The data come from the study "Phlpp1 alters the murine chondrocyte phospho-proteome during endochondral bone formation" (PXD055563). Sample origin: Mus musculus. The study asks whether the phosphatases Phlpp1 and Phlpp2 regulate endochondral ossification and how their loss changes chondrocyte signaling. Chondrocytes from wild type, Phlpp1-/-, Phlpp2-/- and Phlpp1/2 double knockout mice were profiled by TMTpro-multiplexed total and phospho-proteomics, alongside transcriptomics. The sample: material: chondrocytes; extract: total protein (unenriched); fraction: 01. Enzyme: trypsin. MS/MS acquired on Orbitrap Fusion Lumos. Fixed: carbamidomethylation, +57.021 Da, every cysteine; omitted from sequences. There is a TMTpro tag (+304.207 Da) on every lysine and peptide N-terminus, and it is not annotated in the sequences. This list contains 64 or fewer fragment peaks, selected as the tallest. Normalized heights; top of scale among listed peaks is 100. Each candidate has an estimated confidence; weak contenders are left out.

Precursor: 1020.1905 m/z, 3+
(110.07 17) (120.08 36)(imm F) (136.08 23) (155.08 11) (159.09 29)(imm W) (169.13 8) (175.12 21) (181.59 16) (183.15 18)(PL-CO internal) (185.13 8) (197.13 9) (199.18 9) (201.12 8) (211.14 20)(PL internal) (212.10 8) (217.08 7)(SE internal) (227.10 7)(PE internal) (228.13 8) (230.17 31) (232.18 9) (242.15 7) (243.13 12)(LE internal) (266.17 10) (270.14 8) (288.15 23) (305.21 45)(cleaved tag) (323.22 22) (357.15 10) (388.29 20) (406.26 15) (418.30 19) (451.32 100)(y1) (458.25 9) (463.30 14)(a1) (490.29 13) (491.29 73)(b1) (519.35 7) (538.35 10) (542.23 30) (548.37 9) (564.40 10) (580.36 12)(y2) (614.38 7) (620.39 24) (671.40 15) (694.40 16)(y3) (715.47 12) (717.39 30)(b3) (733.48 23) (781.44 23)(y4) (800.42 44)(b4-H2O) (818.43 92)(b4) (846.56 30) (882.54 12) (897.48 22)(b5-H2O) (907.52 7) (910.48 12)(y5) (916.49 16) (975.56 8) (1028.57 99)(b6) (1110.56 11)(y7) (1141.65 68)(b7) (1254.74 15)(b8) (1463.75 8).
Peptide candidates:
  WPETPLLLEASEFMAEESNEK (99%)
Theoretical neutral mass: 3057.5502 Da | Share of listed intensity explained: 59% | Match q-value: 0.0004 | Neutral mass: 3057.550 Da | Stretches of unproven order: P2-E3, P5-L6, E9-M14, A15-E16